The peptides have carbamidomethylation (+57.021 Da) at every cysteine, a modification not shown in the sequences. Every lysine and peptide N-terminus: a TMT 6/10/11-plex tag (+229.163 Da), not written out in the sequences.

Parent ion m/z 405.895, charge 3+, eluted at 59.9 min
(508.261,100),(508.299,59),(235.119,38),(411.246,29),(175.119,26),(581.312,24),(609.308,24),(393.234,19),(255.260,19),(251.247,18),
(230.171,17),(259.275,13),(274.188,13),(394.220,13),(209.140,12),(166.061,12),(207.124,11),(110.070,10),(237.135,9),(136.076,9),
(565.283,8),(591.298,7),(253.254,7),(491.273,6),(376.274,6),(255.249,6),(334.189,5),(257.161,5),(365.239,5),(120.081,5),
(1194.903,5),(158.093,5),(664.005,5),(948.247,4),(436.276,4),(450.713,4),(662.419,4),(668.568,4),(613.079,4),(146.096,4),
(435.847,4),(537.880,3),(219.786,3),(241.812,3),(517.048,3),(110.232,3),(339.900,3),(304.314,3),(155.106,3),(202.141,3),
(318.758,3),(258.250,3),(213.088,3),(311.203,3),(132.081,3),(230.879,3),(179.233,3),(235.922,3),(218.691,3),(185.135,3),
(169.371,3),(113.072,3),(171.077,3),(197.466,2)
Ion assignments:
ion	m/z
b2+	508.261
y4+	508.299
internal PH	235.119
y3+	411.246
y1+	175.119
a3+	581.312
b3+	609.308
b1+	393.234
whole tag	230.171
y2+	274.188
y3-NH3+	394.220
internal HV-CO	209.140
internal PH-CO	207.124
Imm-H	110.070
internal HV	237.135
Imm-Y	136.076
b3-H2O+	591.298
y4-NH3+	491.273
internal VPH	334.189
y2-NH3+	257.161
a1+	365.239
y1-NH3+	158.093
Sequence: YDTVPHVR
Assignment confidence: high, 99%
Modified residues: only the fixed ones | Calculated monoisotopic mass: 1214.6611 Da | Matched intensity: 69% | Backbone bonds with an ion: 7 of 7 | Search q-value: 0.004 | Organism: Mytilus galloprovincialis

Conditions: The sample comes from Mytilus galloprovincialis. Conditions of this sample: run type: fraction series; material: hemocytes; tmt mix: 5 control and 5 Vibrio splendidus infected pools; fraction: high pH fraction 3. The sample was digested using trypsin. Acquisition was done on LTQ Orbitrap Elite.